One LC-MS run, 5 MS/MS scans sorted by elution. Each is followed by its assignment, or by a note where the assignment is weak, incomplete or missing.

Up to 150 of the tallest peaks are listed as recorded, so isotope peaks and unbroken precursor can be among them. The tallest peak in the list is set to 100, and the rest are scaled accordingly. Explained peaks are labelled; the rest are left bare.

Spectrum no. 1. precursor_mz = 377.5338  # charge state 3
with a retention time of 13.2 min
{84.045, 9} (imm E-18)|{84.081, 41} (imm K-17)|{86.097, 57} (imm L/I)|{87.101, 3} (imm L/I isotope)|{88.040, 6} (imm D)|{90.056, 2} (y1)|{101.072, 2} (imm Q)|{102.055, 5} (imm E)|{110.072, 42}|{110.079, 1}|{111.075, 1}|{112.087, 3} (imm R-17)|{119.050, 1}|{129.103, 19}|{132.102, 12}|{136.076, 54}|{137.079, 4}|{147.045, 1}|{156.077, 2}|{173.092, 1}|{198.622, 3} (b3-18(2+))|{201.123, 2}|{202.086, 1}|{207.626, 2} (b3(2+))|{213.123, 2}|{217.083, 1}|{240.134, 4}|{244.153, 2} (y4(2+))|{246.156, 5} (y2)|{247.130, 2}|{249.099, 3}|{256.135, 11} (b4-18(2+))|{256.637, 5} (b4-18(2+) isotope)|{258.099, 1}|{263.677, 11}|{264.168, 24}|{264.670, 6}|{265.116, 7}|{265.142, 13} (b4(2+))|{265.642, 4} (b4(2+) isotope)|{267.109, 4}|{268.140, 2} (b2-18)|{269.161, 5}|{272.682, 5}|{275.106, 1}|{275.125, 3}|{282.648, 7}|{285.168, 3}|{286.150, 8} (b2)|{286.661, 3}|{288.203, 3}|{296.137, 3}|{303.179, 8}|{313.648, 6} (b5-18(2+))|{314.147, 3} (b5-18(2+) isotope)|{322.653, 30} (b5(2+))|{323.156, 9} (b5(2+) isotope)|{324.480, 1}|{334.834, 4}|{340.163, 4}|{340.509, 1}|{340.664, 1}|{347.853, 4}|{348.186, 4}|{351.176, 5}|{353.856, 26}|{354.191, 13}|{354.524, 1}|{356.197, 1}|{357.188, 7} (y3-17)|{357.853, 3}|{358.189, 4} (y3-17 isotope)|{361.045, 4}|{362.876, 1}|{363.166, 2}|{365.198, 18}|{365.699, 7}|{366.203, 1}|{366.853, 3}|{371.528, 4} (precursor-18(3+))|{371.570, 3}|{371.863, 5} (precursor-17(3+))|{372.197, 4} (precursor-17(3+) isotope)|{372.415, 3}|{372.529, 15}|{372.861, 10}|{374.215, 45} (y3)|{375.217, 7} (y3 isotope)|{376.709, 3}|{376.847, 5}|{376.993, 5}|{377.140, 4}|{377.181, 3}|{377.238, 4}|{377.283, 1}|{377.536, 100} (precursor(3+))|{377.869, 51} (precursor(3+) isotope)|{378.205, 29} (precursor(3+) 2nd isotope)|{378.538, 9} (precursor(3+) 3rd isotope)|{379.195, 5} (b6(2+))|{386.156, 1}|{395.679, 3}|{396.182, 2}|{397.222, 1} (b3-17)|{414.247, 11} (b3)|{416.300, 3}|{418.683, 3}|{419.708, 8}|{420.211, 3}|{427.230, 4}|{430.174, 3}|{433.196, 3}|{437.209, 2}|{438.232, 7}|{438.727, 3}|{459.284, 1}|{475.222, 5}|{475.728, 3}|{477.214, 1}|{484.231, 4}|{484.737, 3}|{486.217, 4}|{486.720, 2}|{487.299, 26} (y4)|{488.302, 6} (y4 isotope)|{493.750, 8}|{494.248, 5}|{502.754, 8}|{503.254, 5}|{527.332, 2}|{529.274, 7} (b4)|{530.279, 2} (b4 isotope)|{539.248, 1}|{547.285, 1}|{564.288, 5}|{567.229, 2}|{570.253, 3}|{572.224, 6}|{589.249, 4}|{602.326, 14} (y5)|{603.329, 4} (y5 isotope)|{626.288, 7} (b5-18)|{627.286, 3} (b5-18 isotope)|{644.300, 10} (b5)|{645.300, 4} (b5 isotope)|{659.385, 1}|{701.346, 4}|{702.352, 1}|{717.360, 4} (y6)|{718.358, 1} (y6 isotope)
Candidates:
- REKDDIQRA	confident
Modified residues: none
Intensity explained: 53%
Bond coverage: 7 of 8
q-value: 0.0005
Protein match: Plastin-2 (LCP1, P13796)

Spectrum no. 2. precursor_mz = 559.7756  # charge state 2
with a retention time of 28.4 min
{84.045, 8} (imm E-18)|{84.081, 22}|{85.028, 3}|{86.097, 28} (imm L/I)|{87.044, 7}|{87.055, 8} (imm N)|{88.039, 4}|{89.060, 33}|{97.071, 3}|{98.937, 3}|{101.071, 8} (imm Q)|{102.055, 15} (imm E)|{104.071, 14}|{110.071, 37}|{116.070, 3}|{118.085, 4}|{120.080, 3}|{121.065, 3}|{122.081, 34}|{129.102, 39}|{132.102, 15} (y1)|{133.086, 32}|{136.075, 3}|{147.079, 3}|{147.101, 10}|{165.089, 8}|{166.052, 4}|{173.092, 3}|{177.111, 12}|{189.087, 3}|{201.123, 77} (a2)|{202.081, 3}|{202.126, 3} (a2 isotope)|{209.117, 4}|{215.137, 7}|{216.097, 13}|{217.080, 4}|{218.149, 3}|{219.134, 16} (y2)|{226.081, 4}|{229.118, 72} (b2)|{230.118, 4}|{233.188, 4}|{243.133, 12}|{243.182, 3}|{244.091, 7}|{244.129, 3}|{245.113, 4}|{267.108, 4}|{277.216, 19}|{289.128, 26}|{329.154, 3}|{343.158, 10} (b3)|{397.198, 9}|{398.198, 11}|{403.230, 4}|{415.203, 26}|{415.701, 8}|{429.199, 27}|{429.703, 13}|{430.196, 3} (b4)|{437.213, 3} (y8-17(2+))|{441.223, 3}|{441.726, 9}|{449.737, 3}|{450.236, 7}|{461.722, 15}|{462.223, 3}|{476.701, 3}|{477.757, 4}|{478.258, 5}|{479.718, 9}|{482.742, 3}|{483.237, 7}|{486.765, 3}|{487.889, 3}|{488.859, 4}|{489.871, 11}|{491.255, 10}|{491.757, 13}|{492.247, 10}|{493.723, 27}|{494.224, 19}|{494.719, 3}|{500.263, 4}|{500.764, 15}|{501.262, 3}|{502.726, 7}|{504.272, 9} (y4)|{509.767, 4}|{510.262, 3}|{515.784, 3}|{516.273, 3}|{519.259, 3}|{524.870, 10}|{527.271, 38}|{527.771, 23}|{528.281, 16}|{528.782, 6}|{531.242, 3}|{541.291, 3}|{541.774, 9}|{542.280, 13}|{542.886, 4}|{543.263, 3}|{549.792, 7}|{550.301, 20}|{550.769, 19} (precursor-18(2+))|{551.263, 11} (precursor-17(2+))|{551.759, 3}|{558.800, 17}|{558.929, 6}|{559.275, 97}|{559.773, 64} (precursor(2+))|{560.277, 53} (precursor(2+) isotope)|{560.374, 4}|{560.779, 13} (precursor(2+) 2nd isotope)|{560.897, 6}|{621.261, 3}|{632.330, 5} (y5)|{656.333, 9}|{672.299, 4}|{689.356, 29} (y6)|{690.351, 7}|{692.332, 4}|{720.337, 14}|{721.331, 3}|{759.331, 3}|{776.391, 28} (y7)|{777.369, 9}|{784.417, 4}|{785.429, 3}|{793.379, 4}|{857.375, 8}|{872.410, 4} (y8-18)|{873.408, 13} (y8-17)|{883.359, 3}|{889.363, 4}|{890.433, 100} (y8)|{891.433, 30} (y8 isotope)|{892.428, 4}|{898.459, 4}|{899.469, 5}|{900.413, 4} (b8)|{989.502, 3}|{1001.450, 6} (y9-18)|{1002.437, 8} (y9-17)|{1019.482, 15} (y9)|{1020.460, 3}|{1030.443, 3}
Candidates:
- VENSGQRESL	confident
Modified residues: none
Intensity explained: 38%
Bond coverage: 8 of 9
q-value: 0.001
Protein match: Deoxynucleotidyltransferase terminal-interacting protein 2 (DNTTIP2, Q5QJE6)

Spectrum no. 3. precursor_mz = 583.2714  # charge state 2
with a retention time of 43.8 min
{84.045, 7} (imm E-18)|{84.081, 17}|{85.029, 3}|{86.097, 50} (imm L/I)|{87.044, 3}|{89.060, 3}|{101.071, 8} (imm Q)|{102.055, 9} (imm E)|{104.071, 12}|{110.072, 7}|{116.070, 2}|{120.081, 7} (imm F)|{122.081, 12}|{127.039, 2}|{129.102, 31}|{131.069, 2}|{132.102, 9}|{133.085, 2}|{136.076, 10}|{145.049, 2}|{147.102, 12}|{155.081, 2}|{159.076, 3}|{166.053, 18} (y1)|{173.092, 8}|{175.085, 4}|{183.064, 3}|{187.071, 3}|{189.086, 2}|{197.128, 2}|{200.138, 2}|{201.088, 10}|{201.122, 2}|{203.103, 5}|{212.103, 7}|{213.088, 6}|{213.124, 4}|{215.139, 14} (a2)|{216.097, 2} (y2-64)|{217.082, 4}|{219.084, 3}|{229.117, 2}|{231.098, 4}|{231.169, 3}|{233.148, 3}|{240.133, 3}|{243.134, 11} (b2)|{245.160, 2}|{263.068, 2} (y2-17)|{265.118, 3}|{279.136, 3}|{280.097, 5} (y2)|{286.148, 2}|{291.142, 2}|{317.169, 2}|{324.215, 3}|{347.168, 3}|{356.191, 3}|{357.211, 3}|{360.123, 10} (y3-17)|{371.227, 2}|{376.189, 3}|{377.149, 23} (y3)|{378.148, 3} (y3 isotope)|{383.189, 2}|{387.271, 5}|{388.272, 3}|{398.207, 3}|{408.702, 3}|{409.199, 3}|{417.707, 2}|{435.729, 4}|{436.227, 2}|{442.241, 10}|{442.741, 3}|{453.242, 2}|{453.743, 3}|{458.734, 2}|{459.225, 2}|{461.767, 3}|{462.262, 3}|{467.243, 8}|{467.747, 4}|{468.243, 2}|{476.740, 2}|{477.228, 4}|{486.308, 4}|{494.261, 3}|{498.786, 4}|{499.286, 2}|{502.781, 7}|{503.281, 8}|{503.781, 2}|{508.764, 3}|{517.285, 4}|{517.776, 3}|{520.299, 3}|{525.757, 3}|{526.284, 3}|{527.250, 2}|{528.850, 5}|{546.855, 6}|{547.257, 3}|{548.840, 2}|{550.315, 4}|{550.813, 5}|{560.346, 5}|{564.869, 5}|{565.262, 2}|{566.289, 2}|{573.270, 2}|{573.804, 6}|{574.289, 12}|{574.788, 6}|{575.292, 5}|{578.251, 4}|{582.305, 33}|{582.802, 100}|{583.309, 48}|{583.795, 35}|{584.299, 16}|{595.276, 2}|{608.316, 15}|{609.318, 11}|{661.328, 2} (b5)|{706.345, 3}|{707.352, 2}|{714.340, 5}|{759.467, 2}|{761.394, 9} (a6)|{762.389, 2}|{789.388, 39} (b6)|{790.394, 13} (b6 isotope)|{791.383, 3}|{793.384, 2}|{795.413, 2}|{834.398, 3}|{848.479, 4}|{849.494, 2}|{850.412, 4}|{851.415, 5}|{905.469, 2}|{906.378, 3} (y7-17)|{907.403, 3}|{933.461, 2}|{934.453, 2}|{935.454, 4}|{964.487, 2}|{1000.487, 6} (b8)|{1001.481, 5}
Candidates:
- LEDRFQPNM[Oxidation]	confident
Modified residues: oxidation on M9
Intensity explained: 24%
Bond coverage: 5 of 8
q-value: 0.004
Protein match: Proteasome subunit beta type-10 (PSMB10, P40306)

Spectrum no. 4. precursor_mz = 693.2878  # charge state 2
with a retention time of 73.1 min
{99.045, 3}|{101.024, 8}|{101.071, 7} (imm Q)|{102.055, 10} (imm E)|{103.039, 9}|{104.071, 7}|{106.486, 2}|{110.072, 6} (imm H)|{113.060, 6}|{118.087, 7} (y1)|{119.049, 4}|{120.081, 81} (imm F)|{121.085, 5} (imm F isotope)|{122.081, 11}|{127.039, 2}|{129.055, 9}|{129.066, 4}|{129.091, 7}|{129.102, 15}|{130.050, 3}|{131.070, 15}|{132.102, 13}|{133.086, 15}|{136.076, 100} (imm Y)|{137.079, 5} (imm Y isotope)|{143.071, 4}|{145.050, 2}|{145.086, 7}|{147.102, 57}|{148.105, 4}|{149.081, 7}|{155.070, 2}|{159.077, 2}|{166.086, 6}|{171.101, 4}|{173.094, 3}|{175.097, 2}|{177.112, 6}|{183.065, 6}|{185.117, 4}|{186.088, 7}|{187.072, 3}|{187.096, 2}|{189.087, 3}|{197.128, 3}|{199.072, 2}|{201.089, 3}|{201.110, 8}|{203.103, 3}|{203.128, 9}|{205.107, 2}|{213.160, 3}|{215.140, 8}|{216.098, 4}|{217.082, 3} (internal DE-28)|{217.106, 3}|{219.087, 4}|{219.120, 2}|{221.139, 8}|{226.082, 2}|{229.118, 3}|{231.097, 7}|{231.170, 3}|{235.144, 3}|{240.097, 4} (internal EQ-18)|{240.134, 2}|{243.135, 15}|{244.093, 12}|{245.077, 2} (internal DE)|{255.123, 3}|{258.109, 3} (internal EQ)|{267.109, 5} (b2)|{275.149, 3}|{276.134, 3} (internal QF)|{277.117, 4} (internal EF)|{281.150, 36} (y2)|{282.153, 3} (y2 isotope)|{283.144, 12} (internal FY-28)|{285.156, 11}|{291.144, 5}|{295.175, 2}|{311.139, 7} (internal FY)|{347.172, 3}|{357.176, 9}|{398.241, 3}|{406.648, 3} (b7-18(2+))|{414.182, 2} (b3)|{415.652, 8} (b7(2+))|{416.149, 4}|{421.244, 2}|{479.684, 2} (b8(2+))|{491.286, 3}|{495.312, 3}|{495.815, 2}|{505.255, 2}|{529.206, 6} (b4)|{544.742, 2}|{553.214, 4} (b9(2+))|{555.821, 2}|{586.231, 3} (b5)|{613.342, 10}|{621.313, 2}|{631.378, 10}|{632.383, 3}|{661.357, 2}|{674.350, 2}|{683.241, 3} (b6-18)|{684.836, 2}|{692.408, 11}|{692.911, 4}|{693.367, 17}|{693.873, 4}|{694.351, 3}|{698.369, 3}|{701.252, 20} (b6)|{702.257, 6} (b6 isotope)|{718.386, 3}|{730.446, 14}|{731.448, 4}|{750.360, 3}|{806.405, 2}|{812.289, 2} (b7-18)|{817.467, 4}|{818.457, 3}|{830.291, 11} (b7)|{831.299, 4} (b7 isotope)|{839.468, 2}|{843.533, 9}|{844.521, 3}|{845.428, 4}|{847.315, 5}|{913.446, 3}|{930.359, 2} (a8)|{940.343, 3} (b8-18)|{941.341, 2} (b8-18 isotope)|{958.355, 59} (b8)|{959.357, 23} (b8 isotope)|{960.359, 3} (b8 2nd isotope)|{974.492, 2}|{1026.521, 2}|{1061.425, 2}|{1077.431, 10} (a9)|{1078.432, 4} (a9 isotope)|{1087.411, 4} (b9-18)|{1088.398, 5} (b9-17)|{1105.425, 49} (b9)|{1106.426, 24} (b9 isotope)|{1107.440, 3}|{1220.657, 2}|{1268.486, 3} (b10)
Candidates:
- HEFDGDEQFYV	confident
Modified residues: none
Intensity explained: 50%
Bond coverage: 9 of 10
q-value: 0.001
Protein match: HLA class II histocompatibility antigen, DQ alpha 1 chain (HLA-DQA1, P01909)

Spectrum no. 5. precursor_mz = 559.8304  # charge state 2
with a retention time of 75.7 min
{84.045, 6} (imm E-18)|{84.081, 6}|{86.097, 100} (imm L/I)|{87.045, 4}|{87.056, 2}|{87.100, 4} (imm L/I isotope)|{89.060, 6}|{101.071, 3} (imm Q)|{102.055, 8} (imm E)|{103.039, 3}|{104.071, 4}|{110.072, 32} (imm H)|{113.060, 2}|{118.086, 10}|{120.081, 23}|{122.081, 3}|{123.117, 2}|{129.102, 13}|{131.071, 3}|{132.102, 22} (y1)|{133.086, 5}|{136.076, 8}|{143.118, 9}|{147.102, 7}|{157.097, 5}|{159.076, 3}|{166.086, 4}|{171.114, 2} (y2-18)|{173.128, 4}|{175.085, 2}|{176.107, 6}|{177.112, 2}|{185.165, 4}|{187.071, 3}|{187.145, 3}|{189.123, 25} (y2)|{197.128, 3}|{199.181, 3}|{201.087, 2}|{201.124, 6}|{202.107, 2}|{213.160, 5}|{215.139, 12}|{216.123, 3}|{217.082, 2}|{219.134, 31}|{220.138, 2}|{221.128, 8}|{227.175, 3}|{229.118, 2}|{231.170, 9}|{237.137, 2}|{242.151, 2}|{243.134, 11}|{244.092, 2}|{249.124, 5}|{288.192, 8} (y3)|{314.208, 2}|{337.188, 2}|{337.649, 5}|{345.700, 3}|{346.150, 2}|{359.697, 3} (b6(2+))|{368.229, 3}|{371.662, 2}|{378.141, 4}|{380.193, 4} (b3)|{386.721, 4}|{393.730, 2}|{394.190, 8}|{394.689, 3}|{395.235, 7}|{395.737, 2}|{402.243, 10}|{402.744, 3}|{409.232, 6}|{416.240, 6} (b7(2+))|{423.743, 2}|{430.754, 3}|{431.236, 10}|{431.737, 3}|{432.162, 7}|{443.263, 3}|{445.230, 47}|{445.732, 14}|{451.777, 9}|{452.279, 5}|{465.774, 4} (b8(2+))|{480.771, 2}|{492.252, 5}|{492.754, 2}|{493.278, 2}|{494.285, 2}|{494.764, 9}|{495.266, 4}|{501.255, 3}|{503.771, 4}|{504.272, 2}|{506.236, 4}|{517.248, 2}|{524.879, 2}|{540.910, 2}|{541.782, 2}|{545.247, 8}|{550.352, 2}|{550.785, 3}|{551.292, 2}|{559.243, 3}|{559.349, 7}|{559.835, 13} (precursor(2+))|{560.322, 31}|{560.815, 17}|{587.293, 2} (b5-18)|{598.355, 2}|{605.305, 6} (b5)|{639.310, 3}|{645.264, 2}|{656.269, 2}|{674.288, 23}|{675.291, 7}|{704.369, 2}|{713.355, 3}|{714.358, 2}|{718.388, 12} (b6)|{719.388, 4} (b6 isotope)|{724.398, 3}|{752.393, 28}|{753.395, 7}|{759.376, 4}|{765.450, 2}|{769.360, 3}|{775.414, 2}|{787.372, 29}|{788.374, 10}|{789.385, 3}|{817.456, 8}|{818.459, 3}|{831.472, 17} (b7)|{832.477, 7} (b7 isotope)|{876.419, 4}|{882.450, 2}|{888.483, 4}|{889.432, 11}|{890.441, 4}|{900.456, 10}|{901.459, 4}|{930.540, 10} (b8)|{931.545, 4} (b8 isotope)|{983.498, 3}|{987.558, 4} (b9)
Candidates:
- LHEQPLLVGI	tentative
- [Gln->pyro-Glu]-QEHKVIIVGL	doubtful

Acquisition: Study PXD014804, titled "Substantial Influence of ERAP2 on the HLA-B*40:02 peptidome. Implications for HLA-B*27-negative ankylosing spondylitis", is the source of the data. Taxon: Homo sapiens. Sample details: strain: HMy2.C1R transfected with HLA-B*40:02; material: B lymphoblastoid cells; extract: HLA class I-bound peptides (W6/32 immunoaffinity, acid elution). No protease was added before measurement. Which instrument and fragmentation? Q Exactive and HCD.